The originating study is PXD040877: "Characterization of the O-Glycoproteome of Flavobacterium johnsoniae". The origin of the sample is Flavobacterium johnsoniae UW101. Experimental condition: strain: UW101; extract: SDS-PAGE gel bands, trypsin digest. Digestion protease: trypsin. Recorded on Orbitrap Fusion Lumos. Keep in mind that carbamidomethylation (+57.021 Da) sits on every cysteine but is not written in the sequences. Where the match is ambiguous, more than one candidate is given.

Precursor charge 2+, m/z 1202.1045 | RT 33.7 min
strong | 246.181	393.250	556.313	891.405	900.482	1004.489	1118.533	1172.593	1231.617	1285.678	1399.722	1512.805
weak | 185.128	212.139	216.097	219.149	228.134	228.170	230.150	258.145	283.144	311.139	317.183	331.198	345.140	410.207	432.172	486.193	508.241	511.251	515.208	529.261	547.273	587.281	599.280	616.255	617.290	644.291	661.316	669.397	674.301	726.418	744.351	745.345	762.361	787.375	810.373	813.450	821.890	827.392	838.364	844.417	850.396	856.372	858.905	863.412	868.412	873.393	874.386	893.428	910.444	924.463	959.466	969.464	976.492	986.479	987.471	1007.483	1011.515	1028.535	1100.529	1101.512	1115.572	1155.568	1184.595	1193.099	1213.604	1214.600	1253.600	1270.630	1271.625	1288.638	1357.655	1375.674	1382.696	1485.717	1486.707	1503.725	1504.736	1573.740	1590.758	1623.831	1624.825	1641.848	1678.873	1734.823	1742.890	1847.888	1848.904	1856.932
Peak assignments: y(2) 246.181; y(3) 393.250; y(4) 556.313; y(5) 669.397; y(6) 726.418; y(7) 813.450; y(8) 900.482; y(9) 1028.535; y(10) 1115.572; y(11) 1172.593; y(12) 1285.678; y(13) 1399.722; y(14) 1512.805; y(15) 1641.848; y(16) 1742.890; y(17) 1856.932; b(2) 230.150; b(3) 331.198; b(5) 547.273; b(6) 661.316; b(7) 762.361; b(8) 891.405; b(9) 1004.489; b(10) 1118.533; b(11) 1231.617; b(12) 1288.638; b(13) 1375.674; b(14) 1503.725; b(15) 1590.758; b(17) 1734.823; b(18) 1847.888; y(2)-H2O 228.170; y(9)-NH3 1011.515; y(11)-NH3 1155.568; y(13)-NH3 1382.696; y(15)-H2O 1623.831; y(15)-NH3 1624.825; b(2)-H2O 212.139; b(5)-H2O 529.261; b(6)-NH3 644.291; b(7)-H2O 744.351; b(8)-H2O 873.393; b(8)-NH3 874.386; b(9)-H2O 986.479; b(9)-NH3 987.471; b(10)-H2O 1100.529; b(10)-NH3 1101.512; b(11)-H2O 1213.604; b(11)-NH3 1214.600; b(12)-H2O 1270.630; b(13)-H2O 1357.655; b(14)-H2O 1485.717; b(14)-NH3 1486.707; b(15)-NH3 1573.740; b(15)-NH3++ 787.375; b(17)-H2O++ 858.905; a(8) 863.412; a(9) 976.492; precursor-H2O++ 1193.099; internal-NT 216.097; internal-IN 228.134; internal-LGS 258.145; internal-YF-CO 283.144; internal-YF 311.139; internal-ENT 345.140; internal-YFV 410.207; internal-TSEN 432.172; b(12)-H2O isotope 1271.625; b(14) isotope 1504.736; b(18) isotope 1848.904
Matches:
1. KTTSENTEINLGSQSSGIYFVK | high
Mods: none
Chemical formula: C104H167N27O38
Precursor mass error: -0.9 ppm
Share of listed intensity explained: 86%
Organism: Flavobacterium johnsoniae
Measured neutral mass: 2402.194 Da